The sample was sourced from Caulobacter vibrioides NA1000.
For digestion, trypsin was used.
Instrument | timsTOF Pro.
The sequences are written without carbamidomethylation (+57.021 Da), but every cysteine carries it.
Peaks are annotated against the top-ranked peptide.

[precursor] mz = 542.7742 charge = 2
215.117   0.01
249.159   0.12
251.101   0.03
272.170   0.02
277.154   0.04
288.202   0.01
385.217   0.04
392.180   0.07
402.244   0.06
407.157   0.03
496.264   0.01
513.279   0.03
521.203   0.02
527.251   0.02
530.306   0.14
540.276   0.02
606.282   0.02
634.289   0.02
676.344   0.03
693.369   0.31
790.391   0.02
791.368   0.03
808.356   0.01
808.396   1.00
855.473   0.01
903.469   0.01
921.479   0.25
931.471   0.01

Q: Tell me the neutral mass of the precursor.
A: The expression (m/z − 1.00728) × 2 evaluates to 1083.534 Da.

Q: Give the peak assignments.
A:
m/z 249.159: a2
m/z 277.154: b2
m/z 288.202: y2
m/z 385.217: y3-NH3
m/z 392.180: b3
m/z 402.244: y3
m/z 407.157: internal-DYQ
m/z 513.279: y4-NH3
m/z 521.203: internal-DYQN
m/z 530.306: y4
m/z 676.344: y5-NH3
m/z 693.369: y5
m/z 790.391: y6-H2O
m/z 791.368: y6-NH3
m/z 808.396: y6
m/z 903.469: y7-H2O
m/z 921.479: y7

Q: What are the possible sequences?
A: YLDYQNLR (very high)

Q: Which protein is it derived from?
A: Superoxide dismutase (CCNA_03672, A0A0H3CDZ7), residues 162 to 169.

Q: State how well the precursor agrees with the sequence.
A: Calculation gives m/z 542.7747, hence an error of -1.0 ppm.

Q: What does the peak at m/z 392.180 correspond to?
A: m/z 392.180: b3, the first 3 residues (YLD), charge 1+.

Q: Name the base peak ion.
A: m/z 808.396 corresponds to y6, i.e. the last 6 residues (DYQNLR), charge 1+.